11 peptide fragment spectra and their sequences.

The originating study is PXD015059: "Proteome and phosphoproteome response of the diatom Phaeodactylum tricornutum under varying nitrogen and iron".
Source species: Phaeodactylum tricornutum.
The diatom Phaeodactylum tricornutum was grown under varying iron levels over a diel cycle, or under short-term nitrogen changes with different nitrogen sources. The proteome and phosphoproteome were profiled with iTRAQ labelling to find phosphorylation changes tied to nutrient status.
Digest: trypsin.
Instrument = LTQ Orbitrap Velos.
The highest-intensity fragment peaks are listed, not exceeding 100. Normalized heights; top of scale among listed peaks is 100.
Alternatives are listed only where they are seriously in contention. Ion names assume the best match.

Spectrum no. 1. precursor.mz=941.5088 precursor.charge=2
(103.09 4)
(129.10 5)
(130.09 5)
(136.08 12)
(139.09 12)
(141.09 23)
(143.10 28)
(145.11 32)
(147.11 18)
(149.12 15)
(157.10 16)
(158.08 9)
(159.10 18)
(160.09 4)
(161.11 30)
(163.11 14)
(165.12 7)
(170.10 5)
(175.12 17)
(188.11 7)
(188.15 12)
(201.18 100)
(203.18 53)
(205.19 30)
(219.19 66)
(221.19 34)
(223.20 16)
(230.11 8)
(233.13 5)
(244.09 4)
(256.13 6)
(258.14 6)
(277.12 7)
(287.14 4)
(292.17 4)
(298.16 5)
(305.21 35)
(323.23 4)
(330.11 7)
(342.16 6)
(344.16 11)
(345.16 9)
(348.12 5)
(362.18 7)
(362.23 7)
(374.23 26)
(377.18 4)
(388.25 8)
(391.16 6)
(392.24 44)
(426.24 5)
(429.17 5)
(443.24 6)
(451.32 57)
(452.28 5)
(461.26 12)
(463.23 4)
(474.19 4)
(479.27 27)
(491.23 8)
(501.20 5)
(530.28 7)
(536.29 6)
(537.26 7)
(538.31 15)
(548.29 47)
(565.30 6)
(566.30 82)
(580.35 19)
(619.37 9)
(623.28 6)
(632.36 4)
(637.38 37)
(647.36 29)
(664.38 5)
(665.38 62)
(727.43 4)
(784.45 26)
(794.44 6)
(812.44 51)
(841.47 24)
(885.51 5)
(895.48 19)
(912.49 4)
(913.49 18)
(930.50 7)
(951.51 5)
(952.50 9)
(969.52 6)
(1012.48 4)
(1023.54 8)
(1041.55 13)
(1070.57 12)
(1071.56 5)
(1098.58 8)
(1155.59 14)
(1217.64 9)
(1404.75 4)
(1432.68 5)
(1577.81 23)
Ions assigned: 451.32: y1; 580.35: y2; 727.43: y3; 784.45: y4; 841.47: y5; 969.52: y6; 1070.57: y7; 1217.64: y8; 392.24: b1; 479.27: b2; 566.30: b3; 665.38: b4; 812.44: b5; 913.49: b6; 1041.55: b7; 1098.58: b8; 1155.59: b9; 951.51: y6-H2O; 952.50: y6-NH3; 461.26: b2-H2O; 548.29: b3-H2O; 647.36: b4-H2O; 794.44: b5-H2O; 895.48: b6-H2O; 1023.54: b7-H2O; 538.31: a3; 637.38: a4; 287.14: int TQG; 377.18: int FTQ; 391.16: int GGFE; 305.21: intact tag
Candidate: (+304.21)-SSSVFTQGGFEK(+304.21) (prob. 0.99)
Chemical formula: C70[13C]14H132N20[15N]2O26
Calculated mass: 1881.0094 Da
Error: -3.3 ppm
Organism: Phaeodactylum tricornutum

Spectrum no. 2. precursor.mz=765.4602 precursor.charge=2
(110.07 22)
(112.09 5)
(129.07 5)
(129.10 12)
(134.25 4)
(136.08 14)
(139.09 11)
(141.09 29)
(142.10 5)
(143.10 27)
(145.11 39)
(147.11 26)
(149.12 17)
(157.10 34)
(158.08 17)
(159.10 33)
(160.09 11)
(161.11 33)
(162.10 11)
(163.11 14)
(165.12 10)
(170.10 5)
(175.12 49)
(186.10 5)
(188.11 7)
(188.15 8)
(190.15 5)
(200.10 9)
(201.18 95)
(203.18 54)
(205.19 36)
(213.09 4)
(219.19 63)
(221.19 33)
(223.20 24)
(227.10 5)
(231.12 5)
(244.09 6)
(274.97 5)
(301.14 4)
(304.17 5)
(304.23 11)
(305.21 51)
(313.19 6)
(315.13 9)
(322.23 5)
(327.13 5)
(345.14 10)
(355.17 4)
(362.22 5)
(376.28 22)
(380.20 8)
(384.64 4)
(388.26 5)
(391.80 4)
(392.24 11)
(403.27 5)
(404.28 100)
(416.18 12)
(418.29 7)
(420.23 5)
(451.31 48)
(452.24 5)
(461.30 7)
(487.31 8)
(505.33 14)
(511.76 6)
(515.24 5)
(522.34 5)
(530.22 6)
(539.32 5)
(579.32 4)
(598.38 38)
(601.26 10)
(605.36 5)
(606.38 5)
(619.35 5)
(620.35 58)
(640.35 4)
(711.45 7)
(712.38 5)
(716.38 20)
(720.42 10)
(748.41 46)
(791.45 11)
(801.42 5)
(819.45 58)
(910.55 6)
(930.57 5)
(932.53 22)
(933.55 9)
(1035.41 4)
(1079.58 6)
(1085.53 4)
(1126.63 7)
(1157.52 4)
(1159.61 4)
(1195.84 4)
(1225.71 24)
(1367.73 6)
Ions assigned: 451.31: y1; 598.38: y2; 711.45: y3; 910.55: y5; 1126.63: y7; 404.28: b1; 505.33: b2; 620.35: b3; 748.41: b4; 819.45: b5; 932.53: b6; 1079.58: b7; 487.31: b2-H2O; 801.42: b5-H2O; 376.28: a1; 791.45: a5; 313.19: int QAI; 315.13: int DQA; 327.13: int TDQ-H2O; 345.14: int TDQ; 416.18: int TDQA; 305.21: intact tag
Candidate: (+304.21)-VTDQAIFK(+304.21) (prob. 0.99)
Chemical formula: C56[13C]14H116N16[15N]2O19
Calculated mass: 1528.9075 Da
Error: -1.0 ppm
Organism: Phaeodactylum tricornutum

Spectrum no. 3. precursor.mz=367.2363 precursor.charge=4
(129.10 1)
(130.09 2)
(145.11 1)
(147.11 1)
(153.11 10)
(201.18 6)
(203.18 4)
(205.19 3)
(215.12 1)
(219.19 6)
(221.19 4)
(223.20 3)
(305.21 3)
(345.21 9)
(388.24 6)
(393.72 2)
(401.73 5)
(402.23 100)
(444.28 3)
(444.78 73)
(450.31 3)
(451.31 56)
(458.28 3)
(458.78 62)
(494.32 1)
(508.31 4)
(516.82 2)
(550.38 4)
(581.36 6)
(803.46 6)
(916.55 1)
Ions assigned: 451.31: y1; 550.38: y2; 345.21: b3++; 803.46: b4; 402.23: b4++; 916.55: b5; 458.78: b5++; 508.31: b6++; 393.72: b4-NH3++
Candidate: (+304.21)-IRDNLVK(+304.21) (prob. 0.95)
Chemical formula: C51[13C]14H116N18[15N]2O17
Calculated mass: 1464.9238 Da
Error: -5.2 ppm
Organism: Phaeodactylum tricornutum

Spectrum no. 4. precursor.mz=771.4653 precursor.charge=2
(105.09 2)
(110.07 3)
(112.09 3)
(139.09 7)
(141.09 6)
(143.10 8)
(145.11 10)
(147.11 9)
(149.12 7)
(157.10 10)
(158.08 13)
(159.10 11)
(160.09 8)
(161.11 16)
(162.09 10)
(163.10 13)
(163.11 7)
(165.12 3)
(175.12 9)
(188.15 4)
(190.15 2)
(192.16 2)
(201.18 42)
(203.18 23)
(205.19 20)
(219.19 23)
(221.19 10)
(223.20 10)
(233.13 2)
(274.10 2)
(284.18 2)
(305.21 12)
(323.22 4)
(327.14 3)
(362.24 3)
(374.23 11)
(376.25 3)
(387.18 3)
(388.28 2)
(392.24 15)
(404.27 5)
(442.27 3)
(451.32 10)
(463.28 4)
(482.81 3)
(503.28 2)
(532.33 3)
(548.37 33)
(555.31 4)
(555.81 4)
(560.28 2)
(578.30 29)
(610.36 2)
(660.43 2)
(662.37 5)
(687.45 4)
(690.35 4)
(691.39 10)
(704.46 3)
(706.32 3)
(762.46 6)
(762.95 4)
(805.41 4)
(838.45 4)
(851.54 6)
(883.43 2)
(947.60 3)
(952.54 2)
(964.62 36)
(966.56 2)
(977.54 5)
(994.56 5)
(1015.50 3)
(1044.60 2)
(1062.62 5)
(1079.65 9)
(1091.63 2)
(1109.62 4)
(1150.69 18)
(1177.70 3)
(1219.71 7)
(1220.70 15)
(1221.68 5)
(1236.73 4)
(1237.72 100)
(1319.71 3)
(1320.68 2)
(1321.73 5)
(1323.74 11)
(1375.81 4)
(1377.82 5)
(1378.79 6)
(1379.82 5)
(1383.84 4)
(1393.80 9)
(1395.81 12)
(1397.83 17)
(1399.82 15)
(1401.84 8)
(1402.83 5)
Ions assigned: 451.32: y1; 548.37: y2; 851.54: y4; 964.62: y5; 482.81: y5++; 1079.65: y6; 1150.69: y7; 392.24: b1; 463.28: b2; 578.30: b3; 691.39: b4; 838.45: b5; 994.56: b6; 1091.63: b7; 687.45: y3-NH3; 947.60: y5-NH3; 1062.62: y6-NH3; 977.54: b6-NH3; 966.56: a6; 762.46: precursor-H2O++; 762.95: precursor-NH3++; 112.09: imm. R-NH3; 305.21: intact tag
Candidate: (+304.21)-SADLFRPK(+304.21) (prob. 0.99)
Chemical formula: C56[13C]14H116N18[15N]2O18
Calculated mass: 1540.9187 Da
Error: -1.7 ppm
Organism: Phaeodactylum tricornutum

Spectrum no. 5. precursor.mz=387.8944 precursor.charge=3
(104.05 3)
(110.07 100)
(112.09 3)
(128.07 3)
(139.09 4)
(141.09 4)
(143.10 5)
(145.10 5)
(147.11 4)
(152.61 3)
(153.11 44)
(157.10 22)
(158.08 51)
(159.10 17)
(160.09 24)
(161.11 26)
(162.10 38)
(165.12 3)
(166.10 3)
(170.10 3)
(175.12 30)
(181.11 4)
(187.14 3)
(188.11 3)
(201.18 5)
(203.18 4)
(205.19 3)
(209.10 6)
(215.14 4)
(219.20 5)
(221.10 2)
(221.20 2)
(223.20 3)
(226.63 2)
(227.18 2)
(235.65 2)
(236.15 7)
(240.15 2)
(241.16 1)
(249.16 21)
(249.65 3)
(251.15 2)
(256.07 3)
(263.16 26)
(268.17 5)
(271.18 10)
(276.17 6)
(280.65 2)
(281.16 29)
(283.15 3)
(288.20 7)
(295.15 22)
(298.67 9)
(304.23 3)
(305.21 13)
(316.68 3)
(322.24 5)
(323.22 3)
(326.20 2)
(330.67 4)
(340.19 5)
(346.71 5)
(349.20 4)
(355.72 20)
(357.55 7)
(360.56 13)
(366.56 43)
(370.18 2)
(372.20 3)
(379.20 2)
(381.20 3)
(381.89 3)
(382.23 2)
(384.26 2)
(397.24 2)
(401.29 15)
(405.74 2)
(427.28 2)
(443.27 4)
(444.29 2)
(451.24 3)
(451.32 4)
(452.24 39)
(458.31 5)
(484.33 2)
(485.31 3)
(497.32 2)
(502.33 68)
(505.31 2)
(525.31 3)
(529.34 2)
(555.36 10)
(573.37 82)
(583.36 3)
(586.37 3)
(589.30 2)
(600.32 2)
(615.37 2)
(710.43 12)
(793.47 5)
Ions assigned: 175.12: y1; 288.20: y2; 401.29: y3; 502.33: y4; 573.37: y5; 710.43: y6; 355.72: y6++; 452.24: b1; 589.30: b2; 295.15: b2++; 330.67: b3++; 381.20: b4++; 271.18: y2-NH3; 384.26: y3-NH3; 484.33: y4-H2O; 485.31: y4-NH3; 555.36: y5-H2O; 346.71: y6-H2O++; 525.31: b2-CH4SO; 372.20: b4-H2O++; 366.56: precursor-CH4SO+++; 381.89: precursor-H2O+++; 181.11: int HA-CO; 187.14: int TL-CO; 209.10: int HA; 215.14: int TL; 227.18: int LL; 104.05: imm. M; 110.07: imm. H; 112.09: imm. R-NH3; 305.21: intact tag
Candidate: (+304.21)-M(+15.99)HATLLR (prob. 0.99)
Chemical formula: C43[13C]7H88N15[15N]O13S
Calculated mass: 1160.6643 Da
Error: -2.5 ppm
Organism: Phaeodactylum tricornutum

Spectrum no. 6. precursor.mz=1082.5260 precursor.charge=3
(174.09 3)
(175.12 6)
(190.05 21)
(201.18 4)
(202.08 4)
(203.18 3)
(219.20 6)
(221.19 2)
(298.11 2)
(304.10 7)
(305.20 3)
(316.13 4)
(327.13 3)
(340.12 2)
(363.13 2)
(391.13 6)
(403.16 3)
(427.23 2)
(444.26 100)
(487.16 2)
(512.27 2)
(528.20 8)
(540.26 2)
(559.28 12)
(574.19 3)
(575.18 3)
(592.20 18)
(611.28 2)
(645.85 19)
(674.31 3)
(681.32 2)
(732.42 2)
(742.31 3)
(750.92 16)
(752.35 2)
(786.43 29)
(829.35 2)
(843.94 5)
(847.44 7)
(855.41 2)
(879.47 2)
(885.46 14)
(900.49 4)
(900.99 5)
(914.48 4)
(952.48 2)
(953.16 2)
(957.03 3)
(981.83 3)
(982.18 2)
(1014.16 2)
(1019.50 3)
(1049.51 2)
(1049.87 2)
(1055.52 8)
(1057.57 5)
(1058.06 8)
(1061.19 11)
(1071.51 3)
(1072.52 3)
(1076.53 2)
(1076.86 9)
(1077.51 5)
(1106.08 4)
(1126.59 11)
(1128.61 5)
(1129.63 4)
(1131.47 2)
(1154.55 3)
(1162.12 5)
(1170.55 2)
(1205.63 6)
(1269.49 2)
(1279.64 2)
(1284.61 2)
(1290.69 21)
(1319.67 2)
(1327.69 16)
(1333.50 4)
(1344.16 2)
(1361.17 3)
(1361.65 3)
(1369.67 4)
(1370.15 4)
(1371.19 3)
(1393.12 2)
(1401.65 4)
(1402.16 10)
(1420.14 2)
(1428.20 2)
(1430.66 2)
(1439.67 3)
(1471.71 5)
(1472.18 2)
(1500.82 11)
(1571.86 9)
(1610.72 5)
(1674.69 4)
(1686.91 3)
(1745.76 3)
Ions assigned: 175.12: y1; 444.26: y4; 559.28: y5; 674.31: y6; 1290.69: y9; 645.85: y9++; 1500.82: y11; 750.92: y11++; 1571.86: y12; 786.43: y12++; 1686.91: y13; 843.94: y13++; 900.49: y14++; 957.03: y15++; 1058.06: y17++; 1126.59: y18++; 1162.12: y19++; 1205.63: y20++; 1327.69: y22++; 1371.19: y23++; 1428.20: y24++; 952.48: y24+++; 1019.50: y26+++; 190.05: b1; 304.10: b2; 391.13: b3; 592.20: b5; 1333.50: b12; 1674.69: b15; 1745.76: b16; 1344.16: b22++; 1401.65: b23++; 427.23: y4-NH3; 327.13: b3-CH4SO; 487.16: b4-H2O; 528.20: b5-CH4SO; 574.19: b5-H2O; 575.18: b5-NH3; 829.35: b15-NH3++; 363.13: a3; 1061.19: precursor-CH4SO+++; 1076.53: precursor-H2O+++; 1076.86: precursor-NH3+++; 174.09: int NS-CO; 202.08: int NS; 403.16: int NSNS; 540.26: int PFSAH; 900.99: y14++ isotope; 1402.16: b23++ isotope
Candidate: (+42.01)-M(+15.99)NSNSPFSAHSDILDAPLPSK(+304.21)DDPATR (prob. 0.99)
Chemical formula: C131[13C]7H217N38[15N]O49S
Calculated mass: 3244.5613 Da
Error: -1.6 ppm
Organism: Phaeodactylum tricornutum

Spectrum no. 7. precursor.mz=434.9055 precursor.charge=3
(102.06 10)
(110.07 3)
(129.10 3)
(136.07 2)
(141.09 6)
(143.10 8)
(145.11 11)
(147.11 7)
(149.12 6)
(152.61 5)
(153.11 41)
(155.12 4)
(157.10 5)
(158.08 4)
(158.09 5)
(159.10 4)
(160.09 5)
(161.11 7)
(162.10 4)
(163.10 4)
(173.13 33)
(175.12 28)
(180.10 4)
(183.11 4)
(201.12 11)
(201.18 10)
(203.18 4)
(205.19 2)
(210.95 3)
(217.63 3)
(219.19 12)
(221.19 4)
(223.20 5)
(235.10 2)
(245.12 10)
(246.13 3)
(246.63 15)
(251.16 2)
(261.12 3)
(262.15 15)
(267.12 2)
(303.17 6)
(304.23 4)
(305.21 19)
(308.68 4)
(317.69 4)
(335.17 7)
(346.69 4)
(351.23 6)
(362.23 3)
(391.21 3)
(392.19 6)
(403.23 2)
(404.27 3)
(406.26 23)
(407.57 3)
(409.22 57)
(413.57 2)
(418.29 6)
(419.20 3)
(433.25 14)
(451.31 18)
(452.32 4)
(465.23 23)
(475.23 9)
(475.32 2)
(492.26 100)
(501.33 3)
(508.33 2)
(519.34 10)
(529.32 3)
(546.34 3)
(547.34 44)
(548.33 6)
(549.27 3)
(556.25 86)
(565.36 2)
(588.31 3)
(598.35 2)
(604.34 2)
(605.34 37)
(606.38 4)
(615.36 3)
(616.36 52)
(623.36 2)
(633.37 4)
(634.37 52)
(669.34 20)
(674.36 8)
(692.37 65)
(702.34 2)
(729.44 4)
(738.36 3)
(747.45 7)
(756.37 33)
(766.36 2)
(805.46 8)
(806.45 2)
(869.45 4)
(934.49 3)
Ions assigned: 175.12: y1; 262.15: y2; 409.22: y3; 556.25: y4; 669.34: y5; 335.17: y5++; 756.37: y6; 869.45: y7; 547.34: b2; 634.37: b3; 747.45: b4; 158.09: y1-NH3; 245.12: y2-NH3; 391.21: y3-H2O; 392.19: y3-NH3; 492.26: y4-CH4SO; 605.34: y5-CH4SO; 303.17: y5-CH4SO++; 692.37: y6-CH4SO; 738.36: y6-H2O; 805.46: y7-CH4SO; 616.36: b3-H2O; 729.44: b4-H2O; 406.26: a1; 519.34: a2; 606.38: a3; 413.57: precursor-CH4SO+++; 173.13: int IS-CO; 183.11: int IS-H2O; 201.12: int IS; 235.10: int FS; 261.12: int IM(+15.99); 102.06: imm. E; 305.21: intact tag
Candidate: (+304.21)-EISIM(+15.99)FSR (prob. 0.99)
Chemical formula: C50[13C]7H95N14[15N]O17S
Calculated mass: 1301.6956 Da
Error: -0.7 ppm
Organism: Phaeodactylum tricornutum

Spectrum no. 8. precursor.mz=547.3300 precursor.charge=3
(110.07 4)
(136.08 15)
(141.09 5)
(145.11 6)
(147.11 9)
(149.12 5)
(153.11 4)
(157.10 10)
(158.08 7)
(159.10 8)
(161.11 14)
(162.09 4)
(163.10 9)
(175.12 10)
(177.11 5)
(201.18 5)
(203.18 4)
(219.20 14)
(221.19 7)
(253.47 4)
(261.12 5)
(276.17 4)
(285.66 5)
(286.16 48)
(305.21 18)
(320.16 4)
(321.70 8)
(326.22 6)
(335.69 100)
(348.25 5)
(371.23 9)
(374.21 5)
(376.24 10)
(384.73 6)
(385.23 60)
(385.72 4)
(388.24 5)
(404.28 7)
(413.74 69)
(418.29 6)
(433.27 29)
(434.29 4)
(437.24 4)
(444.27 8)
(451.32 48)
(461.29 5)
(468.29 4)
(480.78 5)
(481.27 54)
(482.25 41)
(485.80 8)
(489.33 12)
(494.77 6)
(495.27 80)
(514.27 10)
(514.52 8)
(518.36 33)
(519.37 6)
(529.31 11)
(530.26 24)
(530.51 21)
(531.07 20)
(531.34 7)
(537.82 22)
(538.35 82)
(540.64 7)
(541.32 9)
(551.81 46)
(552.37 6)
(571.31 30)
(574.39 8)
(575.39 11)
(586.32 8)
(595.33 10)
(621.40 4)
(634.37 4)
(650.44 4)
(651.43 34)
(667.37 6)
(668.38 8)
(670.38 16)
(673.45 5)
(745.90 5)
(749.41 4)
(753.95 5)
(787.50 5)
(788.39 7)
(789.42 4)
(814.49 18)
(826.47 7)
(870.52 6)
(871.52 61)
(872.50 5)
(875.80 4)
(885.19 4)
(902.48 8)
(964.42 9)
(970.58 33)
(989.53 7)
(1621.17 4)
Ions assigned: 451.32: y1; 538.35: y2; 651.43: y3; 326.22: y3++; 814.49: y4; 871.52: y5; 970.58: y6; 485.80: y6++; 571.31: b2; 286.16: b2++; 670.38: b3; 335.69: b3++; 385.23: b4++; 826.47: b5; 413.74: b5++; 989.53: b6; 495.27: b6++; 551.81: b7++; 595.33: b8++; 434.29: y1-NH3; 586.32: b8-H2O++; 541.32: precursor-H2O+++; 157.10: int VG; 320.16: int VGY; 110.07: imm. H; 136.08: imm. Y; 305.21: intact tag
Candidate: (+304.21)-EHVVGYLSK(+304.21) (prob. 0.98)
Chemical formula: C61[13C]14H122N18[15N]2O20
Calculated mass: 1638.9555 Da
Error: +7.7 ppm
Organism: Phaeodactylum tricornutum

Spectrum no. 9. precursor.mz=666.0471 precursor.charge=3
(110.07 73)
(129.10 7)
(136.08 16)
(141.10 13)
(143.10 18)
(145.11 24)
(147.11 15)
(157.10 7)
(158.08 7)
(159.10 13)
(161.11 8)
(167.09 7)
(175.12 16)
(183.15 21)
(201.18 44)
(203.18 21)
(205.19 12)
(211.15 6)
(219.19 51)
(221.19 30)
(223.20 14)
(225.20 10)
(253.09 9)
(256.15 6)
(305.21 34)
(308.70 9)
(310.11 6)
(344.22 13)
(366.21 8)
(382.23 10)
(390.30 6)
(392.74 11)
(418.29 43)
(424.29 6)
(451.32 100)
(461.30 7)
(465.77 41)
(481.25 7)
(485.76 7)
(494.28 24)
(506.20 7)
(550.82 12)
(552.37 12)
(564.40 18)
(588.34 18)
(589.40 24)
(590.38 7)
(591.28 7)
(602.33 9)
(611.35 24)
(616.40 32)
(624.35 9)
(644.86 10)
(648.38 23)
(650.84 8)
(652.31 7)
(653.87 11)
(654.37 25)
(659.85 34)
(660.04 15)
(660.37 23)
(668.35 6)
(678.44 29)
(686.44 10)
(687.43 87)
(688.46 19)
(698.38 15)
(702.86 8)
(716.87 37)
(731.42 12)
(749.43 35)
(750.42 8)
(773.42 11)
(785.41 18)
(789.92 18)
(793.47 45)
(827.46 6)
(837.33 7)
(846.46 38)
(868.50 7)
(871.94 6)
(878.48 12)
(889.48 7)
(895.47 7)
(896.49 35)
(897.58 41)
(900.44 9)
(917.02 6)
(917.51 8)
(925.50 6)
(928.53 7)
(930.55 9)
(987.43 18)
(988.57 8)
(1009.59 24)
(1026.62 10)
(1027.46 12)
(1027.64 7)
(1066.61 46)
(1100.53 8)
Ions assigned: 451.32: y1; 564.40: y2; 678.44: y3; 793.47: y4; 465.77: y5++; 494.28: y6++; 550.82: y7++; 624.35: y8++; 789.92: y11++; 418.29: b1; 648.38: b3; 749.43: b4; 896.49: b5; 1009.59: b6; 1066.61: b7; 602.33: b8++; 659.85: b9++; 716.87: b10++; 773.42: b11++; 485.76: y6-NH3++; 731.42: b4-H2O; 878.48: b5-H2O; 650.84: b9-H2O++; 390.30: a1; 868.50: a5; 660.04: precursor-H2O+++; 660.37: precursor-NH3+++; 253.09: int HD; 310.11: int GHD; 110.07: imm. H; 305.21: intact tag
Candidate: (+304.21)-ITETFLGHDNIK(+304.21) (prob. 0.99)
Chemical formula: C76[13C]14H146N22[15N]2O26
Calculated mass: 1995.1250 Da
Error: -2.8 ppm
Organism: Phaeodactylum tricornutum

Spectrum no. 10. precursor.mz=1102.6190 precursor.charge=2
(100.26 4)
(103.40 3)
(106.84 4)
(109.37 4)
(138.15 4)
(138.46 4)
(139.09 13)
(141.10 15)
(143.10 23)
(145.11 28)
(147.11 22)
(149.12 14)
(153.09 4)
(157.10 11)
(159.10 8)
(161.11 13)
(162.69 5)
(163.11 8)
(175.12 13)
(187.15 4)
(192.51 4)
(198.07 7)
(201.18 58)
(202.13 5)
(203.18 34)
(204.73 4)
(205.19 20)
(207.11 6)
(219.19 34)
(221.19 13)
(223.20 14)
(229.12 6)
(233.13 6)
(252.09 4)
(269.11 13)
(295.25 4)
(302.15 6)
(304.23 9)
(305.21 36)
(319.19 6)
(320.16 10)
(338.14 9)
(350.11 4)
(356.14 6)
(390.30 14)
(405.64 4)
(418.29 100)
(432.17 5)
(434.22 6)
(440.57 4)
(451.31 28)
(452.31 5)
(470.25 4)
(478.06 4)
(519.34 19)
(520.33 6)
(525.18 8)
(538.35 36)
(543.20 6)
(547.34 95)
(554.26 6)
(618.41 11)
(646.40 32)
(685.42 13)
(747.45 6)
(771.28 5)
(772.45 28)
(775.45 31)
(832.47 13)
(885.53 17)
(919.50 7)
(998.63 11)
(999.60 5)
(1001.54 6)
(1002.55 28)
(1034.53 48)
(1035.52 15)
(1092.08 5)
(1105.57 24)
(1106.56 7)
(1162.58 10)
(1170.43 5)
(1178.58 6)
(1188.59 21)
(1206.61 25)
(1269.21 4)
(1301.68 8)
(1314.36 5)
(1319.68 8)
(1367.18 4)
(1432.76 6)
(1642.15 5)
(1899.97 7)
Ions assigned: 451.31: y1; 538.35: y2; 685.42: y3; 772.45: y4; 885.53: y5; 998.63: y6; 418.29: b1; 547.34: b2; 646.40: b3; 775.45: b4; 832.47: b5; 919.50: b6; 1034.53: b7; 1105.57: b8; 1206.61: b9; 1319.68: b10; 1432.76: b11; 520.33: y2-H2O; 1188.59: b9-H2O; 1301.68: b10-H2O; 390.30: a1; 519.34: a2; 618.41: a3; 747.45: a4; 229.12: int EV; 305.21: intact tag
Candidate: (+304.21)-IEVEGSDATIISFSK(+304.21) (prob. 0.99)
Chemical formula: C84[13C]14H162N22[15N]2O32
Calculated mass: 2203.2197 Da
Error: +1.7 ppm
Organism: Phaeodactylum tricornutum

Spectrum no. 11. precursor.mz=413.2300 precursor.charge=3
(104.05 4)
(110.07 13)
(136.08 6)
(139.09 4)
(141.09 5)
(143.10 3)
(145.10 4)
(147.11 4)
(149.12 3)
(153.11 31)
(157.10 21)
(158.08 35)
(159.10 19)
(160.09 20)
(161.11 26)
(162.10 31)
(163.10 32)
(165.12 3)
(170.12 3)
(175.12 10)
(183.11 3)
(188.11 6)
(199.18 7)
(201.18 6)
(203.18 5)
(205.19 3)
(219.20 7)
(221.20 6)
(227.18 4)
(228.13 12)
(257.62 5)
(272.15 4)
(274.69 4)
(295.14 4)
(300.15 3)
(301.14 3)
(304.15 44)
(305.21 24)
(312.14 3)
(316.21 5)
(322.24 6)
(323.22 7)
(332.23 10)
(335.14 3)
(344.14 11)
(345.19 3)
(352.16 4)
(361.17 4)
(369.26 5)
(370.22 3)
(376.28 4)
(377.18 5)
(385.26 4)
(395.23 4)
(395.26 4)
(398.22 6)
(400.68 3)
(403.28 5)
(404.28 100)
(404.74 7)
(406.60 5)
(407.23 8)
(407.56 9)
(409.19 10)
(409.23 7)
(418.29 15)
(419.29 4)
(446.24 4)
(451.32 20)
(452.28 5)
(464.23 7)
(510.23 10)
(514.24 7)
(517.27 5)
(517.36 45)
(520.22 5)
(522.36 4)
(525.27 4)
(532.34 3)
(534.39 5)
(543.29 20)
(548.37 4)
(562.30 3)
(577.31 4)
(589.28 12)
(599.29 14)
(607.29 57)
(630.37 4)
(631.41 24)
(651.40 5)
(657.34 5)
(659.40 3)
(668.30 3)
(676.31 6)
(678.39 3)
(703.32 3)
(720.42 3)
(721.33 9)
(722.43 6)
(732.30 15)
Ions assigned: 175.12: y1; 409.19: y3; 510.23: y4; 607.29: y5; 304.15: y5++; 721.33: y6; 361.17: y6++; 404.28: b1; 517.36: b2; 631.41: b3; 345.19: y3-CH4SO; 446.24: y4-CH4SO; 543.29: y5-CH4SO; 589.28: y5-H2O; 272.15: y5-CH4SO++; 295.14: y5-H2O++; 657.34: y6-CH4SO; 703.32: y6-H2O; 352.16: y6-H2O++; 376.28: a1; 407.23: precursor-H2O+++; 407.56: precursor-NH3+++; 104.05: imm. M; 305.21: intact tag
Candidate: (+304.21)-VLNPTSM(+15.99)R (prob. 0.90)
Chemical formula: C45[13C]7H92N15[15N]O16S
Calculated mass: 1236.6803 Da
Error: -9.8 ppm
Organism: Phaeodactylum tricornutum